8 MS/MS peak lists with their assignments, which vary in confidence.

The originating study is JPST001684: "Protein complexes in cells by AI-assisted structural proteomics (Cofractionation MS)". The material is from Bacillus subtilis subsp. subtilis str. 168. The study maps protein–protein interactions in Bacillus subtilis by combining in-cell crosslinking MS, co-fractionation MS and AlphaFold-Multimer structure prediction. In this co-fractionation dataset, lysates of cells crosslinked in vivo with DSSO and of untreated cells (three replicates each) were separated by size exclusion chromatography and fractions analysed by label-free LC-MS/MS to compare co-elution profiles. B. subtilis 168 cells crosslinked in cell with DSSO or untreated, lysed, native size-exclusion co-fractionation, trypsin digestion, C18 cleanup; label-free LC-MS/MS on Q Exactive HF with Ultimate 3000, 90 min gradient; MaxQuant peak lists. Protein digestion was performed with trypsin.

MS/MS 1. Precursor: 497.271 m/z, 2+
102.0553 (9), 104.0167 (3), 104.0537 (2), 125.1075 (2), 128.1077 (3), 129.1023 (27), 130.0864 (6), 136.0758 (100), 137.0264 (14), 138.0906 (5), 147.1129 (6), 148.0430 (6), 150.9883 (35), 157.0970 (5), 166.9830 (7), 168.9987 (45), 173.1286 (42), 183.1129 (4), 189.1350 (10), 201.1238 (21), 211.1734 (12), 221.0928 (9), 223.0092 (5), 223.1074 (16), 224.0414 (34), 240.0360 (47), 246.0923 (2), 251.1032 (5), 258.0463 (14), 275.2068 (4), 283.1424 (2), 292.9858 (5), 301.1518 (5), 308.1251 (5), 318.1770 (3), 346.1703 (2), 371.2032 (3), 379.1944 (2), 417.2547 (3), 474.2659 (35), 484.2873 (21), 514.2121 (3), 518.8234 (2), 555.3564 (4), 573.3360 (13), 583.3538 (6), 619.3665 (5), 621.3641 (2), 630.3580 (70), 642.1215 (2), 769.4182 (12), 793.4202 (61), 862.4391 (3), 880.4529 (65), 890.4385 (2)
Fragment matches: [(136.0758, "imm. Y"), (630.3580, "y6"), (880.4529, "y8"), (793.4202, "y7"), (173.1286, "a2"), (474.2659, "y4"), (129.1023, "int. GV-CO"), (201.1238, "b2"), (223.1074, "int. SY-CO"), (573.3360, "y5"), (189.1350, "y1"), (221.0928, "int. YG"), (102.0553, "imm. E"), (251.1032, "int. SY"), (157.0970, "int. GV"), (308.1251, "int. SYG"), (301.1518, "y2-NH3"), (183.1129, "b2-H2O"), (862.4391, "y8-H2O"), (318.1770, "y2")]
Rank 1: ISYGVGVER(me)
Estimated confidence: favoured
Alternative assignments: ISYGVGVE(me)R (outside chance)

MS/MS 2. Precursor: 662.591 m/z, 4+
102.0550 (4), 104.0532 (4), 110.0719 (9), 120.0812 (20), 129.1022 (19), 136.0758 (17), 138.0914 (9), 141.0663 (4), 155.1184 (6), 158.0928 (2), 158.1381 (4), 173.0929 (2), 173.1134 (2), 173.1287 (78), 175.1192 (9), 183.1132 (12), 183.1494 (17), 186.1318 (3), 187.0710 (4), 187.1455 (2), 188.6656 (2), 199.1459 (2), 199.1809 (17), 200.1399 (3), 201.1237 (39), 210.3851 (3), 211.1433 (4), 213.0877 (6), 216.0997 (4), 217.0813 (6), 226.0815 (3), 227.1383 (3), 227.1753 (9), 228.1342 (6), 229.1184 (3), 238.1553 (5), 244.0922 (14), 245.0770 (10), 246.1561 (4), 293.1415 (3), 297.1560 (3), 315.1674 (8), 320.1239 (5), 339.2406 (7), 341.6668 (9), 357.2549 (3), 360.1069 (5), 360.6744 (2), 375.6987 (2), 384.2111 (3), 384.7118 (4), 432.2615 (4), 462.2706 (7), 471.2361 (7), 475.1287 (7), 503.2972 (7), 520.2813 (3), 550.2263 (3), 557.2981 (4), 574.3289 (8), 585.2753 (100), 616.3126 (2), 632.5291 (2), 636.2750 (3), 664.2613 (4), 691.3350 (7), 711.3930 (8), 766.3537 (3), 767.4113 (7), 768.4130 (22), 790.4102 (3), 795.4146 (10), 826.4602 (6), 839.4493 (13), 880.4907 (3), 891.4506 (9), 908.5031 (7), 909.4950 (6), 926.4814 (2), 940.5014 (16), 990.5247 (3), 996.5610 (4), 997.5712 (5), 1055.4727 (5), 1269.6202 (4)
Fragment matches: [(585.2753, "b6"), (768.4130, "y8"), (940.5014, "y10"), (244.0922, "int. GDA"), (839.4493, "y9"), (795.4146, "b8"), (110.0719, "imm. H"), (341.6668, "b7++"), (315.1674, "int. ASVG"), (574.3289, "y6"), (711.3930, "y7"), (503.2972, "y5"), (475.1287, "int. DEDD"), (471.2361, "b5"), (908.5031, "b9"), (360.1069, "int. DED"), (246.1561, "y2"), (1269.6202, "y13"), (384.7118, "y8++"), (432.2615, "y4"), (557.2981, "y6-NH3"), (102.0550, "imm. E"), (520.2813, "y11++"), (293.1415, "b6++"), (173.1134, "y3++"), (375.6987, "y8-H2O++")]
Rank 1: ARGDANPILLIDEDDVTAGHAASVGR(me)
Estimated confidence: uncertain
Alternative assignments: none

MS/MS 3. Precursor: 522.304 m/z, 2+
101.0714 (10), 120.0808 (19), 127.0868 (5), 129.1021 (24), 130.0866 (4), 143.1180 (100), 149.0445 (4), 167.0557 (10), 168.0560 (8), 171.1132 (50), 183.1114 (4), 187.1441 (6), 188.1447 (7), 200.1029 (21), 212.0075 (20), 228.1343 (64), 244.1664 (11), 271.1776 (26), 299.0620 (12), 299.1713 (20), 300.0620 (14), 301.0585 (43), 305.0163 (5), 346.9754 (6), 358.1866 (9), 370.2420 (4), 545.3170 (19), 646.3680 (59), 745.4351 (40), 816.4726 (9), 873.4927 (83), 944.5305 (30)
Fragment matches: [(143.1180, "a2"), (873.4927, "y8"), (228.1343, "b3"), (646.3680, "y5"), (171.1132, "b2"), (745.4351, "y6"), (944.5305, "y9"), (271.1776, "a4"), (200.1029, "int. AGA"), (299.1713, "b4"), (545.3170, "y4"), (816.4726, "y7"), (358.1866, "y2-NH3")]
Rank 1: VAGAVTGLWR(me)
Estimated confidence: probable
Alternative assignments: none

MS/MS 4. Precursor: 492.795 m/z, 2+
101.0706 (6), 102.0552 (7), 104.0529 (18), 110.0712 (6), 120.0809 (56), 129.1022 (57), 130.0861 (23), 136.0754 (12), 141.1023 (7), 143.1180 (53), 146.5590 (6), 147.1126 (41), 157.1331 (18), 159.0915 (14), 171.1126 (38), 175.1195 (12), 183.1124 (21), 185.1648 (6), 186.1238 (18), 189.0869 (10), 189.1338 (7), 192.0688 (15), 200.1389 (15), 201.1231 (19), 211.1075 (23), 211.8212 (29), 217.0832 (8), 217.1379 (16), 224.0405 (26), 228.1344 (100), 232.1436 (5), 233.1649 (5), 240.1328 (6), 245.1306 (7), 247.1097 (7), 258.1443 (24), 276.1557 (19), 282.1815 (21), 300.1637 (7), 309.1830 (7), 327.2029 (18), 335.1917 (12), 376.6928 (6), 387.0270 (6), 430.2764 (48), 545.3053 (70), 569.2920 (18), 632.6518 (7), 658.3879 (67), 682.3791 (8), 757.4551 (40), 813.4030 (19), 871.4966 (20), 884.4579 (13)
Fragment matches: [(228.1344, "b2"), (545.3053, "y4"), (658.3879, "y5"), (430.2764, "y3"), (757.4551, "y6"), (211.1075, "b2-NH3"), (871.4966, "y7"), (327.2029, "b3"), (200.1389, "a2"), (189.1338, "y1"), (300.1637, "y2-NH3"), (101.0706, "imm. Q")]
Rank 1: LNVLDLQR(me)
Estimated confidence: probable
Alternative assignments: none

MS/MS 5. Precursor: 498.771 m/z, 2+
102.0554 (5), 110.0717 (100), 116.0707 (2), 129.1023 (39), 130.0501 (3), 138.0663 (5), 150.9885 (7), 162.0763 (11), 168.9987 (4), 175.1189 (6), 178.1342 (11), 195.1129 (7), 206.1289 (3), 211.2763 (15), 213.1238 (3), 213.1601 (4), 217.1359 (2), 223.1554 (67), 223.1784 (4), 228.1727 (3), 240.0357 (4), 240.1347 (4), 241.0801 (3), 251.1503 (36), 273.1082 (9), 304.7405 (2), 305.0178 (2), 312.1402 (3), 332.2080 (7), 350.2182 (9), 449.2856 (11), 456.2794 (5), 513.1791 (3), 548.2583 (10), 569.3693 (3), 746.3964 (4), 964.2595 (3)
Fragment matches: [(110.0717, "imm. H"), (223.1554, "a2"), (251.1503, "b2"), (162.0763, "y1"), (449.2856, "b4"), (548.2583, "y4"), (273.1082, "y2-H2O"), (350.2182, "b3"), (332.2080, "b3-H2O"), (456.2794, "int. VVKE"), (102.0554, "imm. E"), (746.3964, "y6"), (213.1601, "int. IV"), (228.1727, "int. VK")]
Rank 1: HIVVKEEE(me)
Estimated confidence: favoured
Alternative assignments: HIVVKEE(me)E (outside chance)

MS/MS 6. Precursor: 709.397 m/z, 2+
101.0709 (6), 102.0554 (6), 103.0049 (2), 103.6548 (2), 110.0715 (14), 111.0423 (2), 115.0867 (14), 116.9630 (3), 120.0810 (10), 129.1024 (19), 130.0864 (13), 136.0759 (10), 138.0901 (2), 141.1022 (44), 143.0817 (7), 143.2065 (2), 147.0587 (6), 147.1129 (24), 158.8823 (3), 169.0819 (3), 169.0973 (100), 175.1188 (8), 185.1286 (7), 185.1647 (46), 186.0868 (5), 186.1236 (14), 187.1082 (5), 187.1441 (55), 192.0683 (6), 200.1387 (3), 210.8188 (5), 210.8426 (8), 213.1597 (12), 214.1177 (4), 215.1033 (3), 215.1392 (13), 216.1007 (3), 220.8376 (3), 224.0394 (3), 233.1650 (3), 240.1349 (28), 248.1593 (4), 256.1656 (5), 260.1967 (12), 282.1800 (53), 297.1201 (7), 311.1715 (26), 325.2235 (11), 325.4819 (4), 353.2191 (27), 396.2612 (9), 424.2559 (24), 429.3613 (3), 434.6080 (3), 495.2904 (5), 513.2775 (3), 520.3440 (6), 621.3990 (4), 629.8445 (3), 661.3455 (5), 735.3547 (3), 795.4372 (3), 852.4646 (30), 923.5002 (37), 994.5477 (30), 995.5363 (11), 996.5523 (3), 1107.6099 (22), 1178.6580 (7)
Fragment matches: [(282.1800, "int. PAL"), (923.5002, "y8"), (994.5477, "y9"), (852.4646, "y7"), (240.1349, "b3"), (353.2191, "int. APAL"), (311.1715, "b4"), (147.1129, "y1"), (424.2559, "b5"), (129.1024, "y1-H2O"), (115.0867, "a2"), (130.0864, "y1-NH3"), (260.1967, "y2"), (120.0810, "imm. F"), (396.2612, "a5"), (1178.6580, "y11"), (143.0817, "b2"), (520.3440, "y4"), (495.2904, "b6"), (256.1656, "int. ALA"), (621.3990, "y5"), (795.4372, "y6"), (629.8445, "y12-NH3++")]
Rank 1: AAPALAAGC[+71.0371]TFIIK
Estimated confidence: probable
Alternative assignments: none

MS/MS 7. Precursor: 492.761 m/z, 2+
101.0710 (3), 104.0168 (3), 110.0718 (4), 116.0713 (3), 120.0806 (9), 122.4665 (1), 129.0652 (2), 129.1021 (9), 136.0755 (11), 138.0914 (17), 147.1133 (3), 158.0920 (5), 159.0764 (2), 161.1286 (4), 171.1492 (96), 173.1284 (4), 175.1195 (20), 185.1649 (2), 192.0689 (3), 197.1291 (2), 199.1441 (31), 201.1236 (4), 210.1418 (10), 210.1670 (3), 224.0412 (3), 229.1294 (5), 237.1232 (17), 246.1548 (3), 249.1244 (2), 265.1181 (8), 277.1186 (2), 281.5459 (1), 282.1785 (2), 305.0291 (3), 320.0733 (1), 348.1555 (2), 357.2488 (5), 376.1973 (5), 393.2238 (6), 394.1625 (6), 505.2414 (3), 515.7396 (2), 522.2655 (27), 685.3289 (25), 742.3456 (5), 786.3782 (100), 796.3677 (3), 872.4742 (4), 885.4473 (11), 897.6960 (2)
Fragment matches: nothing assigned
Rank 1: unidentified

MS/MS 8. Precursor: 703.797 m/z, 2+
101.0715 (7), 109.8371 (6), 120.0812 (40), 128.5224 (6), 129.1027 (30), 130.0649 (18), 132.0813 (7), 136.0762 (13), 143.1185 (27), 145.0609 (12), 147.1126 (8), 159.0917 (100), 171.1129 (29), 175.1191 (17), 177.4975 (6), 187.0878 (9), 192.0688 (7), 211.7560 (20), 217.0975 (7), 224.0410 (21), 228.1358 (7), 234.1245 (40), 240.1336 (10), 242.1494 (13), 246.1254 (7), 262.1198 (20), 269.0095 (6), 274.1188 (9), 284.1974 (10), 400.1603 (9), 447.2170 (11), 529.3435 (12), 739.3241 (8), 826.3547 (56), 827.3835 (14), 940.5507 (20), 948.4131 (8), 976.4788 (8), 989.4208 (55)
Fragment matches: [(159.0917, "imm. W"), (826.3547, "y6"), (989.4208, "y7"), (175.1191, "y1"), (136.0762, "imm. Y"), (145.0609, "b2"), (447.2170, "y3"), (400.1603, "b4-H2O"), (739.3241, "y5")]
Rank 1: SGSWYSYEE(me)ER
Estimated confidence: uncertain
Alternative assignments: SGSWYSYEEE(me)R (uncertain)